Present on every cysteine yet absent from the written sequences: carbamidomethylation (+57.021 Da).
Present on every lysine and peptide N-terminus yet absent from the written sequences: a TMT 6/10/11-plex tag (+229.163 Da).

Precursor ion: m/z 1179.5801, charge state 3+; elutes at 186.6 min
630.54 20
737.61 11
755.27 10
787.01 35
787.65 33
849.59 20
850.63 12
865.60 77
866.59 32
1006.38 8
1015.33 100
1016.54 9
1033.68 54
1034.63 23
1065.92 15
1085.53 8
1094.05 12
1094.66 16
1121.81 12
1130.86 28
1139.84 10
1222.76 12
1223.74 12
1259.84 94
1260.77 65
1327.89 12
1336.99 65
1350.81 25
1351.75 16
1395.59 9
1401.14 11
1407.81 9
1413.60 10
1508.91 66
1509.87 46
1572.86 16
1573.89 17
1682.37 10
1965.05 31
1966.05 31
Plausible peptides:
- IPSPLQPEMQGTPDDEPSEPEPSPSTLIYR, 90%
Modifications: only the fixed ones
Calculated mass: 3535.7231 Da
Mass error: -1.3 ppm
Intensity explained: 86%
Protein's organism: Homo sapiens
Observed mass: 3535.718 Da
Residues whose order the peaks leave open: I1-L5, P7-M9, P13-E16, P17-E19, P20-E21, P22-S23, P24-R30
Labelled peaks: 849.59 y7+; 1033.68 y9+; 1259.84 y11+; 630.54 y11++; 1572.86 y14+; 787.01 y14++; 1015.33 y18++; 1094.05 y20++; 1336.99 y24++; 737.61 b5+; 865.60 b6+; 1222.76 b9+; 1350.81 b10+; 1407.81 b11+; 1508.91 b12+; 755.27 b12++; 1965.05 b16+; 1139.84 b19++; 1327.89 y24-H2O++; 1130.86 b19-H2O++; 850.63 y7+ 13C; 866.59 b6+ 13C; 1034.63 y9+ 13C; 1260.77 y11+ 13C; 1351.75 b10+ 13C; 1509.87 b12+ 13C; 1573.89 y14+ 13C; 1966.05 b16+ 13C

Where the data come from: Sample origin: Homo sapiens. Experimental condition: run type: fraction series; strain: Jurkat; material: cells; health: T-cell acute lymphoblastic leukemia cell line; time: 4 hours; tmt channels: vehicle (DMSO) x3, ALV1 1 µM, ALV2 1 µM; fraction: 11. Peptides were produced with trypsin as the protease. Fragmentation: CID; instrument: Orbitrap Fusion Lumos. Fragment masses are of low resolution, good to about 0.5 m/z.